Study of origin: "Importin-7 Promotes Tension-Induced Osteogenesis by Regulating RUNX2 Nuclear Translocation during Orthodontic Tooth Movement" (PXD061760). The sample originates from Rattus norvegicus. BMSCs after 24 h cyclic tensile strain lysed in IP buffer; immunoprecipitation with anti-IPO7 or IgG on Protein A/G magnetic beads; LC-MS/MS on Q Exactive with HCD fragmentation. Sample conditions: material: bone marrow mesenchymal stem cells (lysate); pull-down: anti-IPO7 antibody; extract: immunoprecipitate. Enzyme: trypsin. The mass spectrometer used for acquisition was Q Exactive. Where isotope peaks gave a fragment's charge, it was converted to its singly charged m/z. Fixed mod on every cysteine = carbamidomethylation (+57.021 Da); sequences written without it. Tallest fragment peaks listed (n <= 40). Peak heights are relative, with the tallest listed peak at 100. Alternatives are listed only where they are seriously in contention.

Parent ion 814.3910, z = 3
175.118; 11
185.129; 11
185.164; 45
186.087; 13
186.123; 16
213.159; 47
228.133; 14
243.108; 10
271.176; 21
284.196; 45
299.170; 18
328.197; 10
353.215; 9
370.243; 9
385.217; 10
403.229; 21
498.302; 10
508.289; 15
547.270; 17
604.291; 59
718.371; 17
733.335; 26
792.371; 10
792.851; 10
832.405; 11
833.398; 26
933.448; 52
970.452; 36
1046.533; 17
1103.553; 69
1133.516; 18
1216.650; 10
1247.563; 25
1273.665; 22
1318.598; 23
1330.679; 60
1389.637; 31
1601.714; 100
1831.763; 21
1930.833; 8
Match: VIAINVDDPDAANYHDISDVER
Confidence: confident
Theoretical neutral mass: 2440.1506 Da
Explained intensity: 55%
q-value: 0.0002
Residues the ladder does not order: V1-I2, I4-N5, P9-D10, I17-D19, V20-E21
Annotated peaks:
175.118: y1
185.129: int. IA
185.164: a2
186.087: int. AN
213.159: b2
228.133: int. IN
284.196: b3
299.170: int. AIN
385.217: y3-H2O
403.229: y3
718.371: y6
792.851: y14-NH3²⁺
833.398: y7
970.452: y8
1133.516: y9
1247.563: y10
1318.598: y11
1389.637: y12
1601.714: y14
1831.763: y16
1930.833: y17